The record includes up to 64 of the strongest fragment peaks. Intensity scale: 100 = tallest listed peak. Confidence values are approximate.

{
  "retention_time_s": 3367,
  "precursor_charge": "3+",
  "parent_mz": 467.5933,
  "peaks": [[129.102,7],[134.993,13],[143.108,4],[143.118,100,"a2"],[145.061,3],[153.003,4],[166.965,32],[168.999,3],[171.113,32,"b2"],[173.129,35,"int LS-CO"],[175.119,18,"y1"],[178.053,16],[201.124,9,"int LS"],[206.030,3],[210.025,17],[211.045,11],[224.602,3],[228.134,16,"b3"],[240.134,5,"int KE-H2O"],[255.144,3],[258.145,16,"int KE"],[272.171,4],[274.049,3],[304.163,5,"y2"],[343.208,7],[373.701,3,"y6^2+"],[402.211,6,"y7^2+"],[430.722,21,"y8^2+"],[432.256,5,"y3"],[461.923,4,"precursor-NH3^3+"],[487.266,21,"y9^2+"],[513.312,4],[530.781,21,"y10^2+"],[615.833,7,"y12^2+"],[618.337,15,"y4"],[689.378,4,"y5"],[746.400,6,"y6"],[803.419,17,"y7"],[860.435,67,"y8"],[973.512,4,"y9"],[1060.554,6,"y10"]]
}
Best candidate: GLGLSLGGGAWKER
Confidence: confident
Share of listed intensity explained: 76% | Backbone bonds with an ion: 12 of 13 | Measured neutral mass: 1399.758 Da | Cleavage: one end was not made by the enzyme

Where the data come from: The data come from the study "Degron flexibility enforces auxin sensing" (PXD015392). organism=Arabidopsis thaliana. enzyme=trypsin. The mass spectrometer used for acquisition was Q Exactive Plus.